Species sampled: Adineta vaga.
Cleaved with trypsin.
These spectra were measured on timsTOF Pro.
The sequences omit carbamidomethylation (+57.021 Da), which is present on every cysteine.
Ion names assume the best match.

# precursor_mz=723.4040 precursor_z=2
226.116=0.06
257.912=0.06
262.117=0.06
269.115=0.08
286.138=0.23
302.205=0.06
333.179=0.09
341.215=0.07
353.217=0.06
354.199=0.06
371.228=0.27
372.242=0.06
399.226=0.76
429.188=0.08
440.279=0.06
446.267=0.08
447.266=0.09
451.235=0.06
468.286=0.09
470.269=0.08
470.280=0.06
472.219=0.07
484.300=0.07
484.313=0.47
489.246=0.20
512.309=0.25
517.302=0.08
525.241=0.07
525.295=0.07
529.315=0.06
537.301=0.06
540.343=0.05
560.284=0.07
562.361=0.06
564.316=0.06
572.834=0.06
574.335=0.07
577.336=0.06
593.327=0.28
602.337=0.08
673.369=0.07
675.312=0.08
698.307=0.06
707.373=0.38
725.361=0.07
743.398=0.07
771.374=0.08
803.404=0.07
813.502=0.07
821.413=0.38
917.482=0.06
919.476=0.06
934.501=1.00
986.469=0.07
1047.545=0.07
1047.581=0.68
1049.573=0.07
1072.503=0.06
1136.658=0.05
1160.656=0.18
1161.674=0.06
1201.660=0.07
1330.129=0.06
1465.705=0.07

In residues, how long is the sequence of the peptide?
The peptide is 13 residues long.

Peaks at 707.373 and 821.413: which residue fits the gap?
It works out to 114.040, which fits asparagine (N) (residue mass 114.043).

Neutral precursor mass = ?
That works out to 1444.793 Da: (m/z − 1.00728) × 2.

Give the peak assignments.
333.179 is y3 +ADK, 446.267 is y4 +L, 593.327 is y5 +F, 707.373 is y6 +N, 821.413 is y7 +N, 934.501 is y8 +L, 1047.581 is y9 +L, 1160.656 is y10 +L, 286.138 is b3 +DGL, 399.226 is b4 +L, 512.309 is b5 +L, 803.404 is y7-H2O, 917.482 is y8-NH3, 371.228 is a4, 484.313 is a5, 262.117 is NF internal, 489.246 is LNNF internal

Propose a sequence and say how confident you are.
1. DGLLLLNNFLADK, 0.99